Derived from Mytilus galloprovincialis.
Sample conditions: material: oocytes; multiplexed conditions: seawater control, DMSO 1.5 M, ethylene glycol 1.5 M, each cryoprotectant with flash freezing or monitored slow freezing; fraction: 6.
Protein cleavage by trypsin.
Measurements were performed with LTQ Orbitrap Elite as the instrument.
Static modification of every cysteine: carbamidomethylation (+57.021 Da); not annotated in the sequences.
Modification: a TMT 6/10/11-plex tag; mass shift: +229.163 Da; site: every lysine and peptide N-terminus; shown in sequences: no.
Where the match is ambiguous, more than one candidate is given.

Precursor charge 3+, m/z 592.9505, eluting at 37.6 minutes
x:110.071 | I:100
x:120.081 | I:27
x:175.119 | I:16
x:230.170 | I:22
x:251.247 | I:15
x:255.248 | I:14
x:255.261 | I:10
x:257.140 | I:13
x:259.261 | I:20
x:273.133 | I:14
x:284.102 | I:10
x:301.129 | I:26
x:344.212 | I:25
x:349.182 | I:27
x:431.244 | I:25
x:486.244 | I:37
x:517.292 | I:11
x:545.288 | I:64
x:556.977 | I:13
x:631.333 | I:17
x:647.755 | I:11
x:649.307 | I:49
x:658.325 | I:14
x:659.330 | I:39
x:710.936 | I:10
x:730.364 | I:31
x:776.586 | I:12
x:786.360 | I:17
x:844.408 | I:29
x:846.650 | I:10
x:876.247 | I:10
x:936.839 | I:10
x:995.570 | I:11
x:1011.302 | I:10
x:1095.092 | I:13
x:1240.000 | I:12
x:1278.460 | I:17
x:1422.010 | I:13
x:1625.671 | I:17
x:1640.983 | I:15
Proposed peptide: NSNNANFHYHSSR
How sure: confident
Formula: C72[13C]4H110N25[15N]O24
Bond coverage: 11 of 12
Protein's organism: Mytilus galloprovincialis
Precursor neutral mass: 1775.830 Da
Order not fixed by the main ion series: none
Fragment matches:
immonium H	110.07
b3	545.29
y5	649.31
b4	659.33
y4	486.24
b5	730.36
b6	844.41
y3	349.18
immonium F	120.08
internal-HY	301.13
b1	344.21
b2	431.24
whole tag	230.17
y6	786.36
a4	631.33
y1	175.12
internal-HY-CO	273.13
a3	517.29